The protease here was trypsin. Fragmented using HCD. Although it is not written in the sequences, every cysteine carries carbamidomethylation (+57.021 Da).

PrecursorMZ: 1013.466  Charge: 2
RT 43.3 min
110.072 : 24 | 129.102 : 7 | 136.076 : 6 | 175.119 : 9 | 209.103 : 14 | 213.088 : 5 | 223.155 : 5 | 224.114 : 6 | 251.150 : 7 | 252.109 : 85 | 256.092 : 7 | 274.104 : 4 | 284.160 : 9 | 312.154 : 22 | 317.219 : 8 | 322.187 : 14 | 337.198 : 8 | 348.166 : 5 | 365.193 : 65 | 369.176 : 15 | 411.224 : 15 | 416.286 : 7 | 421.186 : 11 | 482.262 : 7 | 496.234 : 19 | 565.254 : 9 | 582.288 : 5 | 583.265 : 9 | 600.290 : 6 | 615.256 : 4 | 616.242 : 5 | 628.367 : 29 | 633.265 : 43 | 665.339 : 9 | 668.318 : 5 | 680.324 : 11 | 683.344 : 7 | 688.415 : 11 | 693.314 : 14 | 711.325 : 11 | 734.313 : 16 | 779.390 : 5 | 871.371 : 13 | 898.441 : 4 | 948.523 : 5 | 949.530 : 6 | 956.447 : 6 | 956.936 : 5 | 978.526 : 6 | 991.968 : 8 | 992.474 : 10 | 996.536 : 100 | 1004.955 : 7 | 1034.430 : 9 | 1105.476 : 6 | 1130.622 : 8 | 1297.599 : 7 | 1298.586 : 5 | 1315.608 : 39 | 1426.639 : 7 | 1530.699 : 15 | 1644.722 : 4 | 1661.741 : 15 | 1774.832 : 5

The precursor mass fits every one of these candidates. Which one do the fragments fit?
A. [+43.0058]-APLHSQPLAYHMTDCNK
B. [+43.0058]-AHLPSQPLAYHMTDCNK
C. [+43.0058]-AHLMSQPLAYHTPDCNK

[+43.0058]-AHLMSQPLAYHTPDCNK, candidate C. Matched fragment ions of the b and y series: 2 for A, 6 for B and 16 for C.

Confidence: very high, 99%
Peak labels: 252.109 [b2] | 365.193 [b3] | 633.265 [y5] | 1315.608 [y11] | 110.072 [immonium H] | 496.234 [b4] | 734.313 [y6] | 1530.699 [y13] | 1661.741 [y14] | 693.314 [b6-18] | 871.371 [y7] | 711.325 [b6] | 421.186 [y3] | 1034.430 [y8] | 583.265 [b5] | 565.254 [b5-18] | 337.198 [a3] | 1297.599 [y11-18] | 129.102 [y1-18] | 251.150 [int HL] | 1426.639 [y12-17] | 1004.955 [precursor-17^2] | 1105.476 [y9] | 136.076 [immonium Y] | 956.447 [y16^2] | 224.114 [a2] | 1298.586 [y11-17] | 213.088 [int PD] | 1774.832 [y15] | 616.242 [y5-17] | 223.155 [int HL-28] | 1644.722 [y14-17] | 615.256 [y5-18]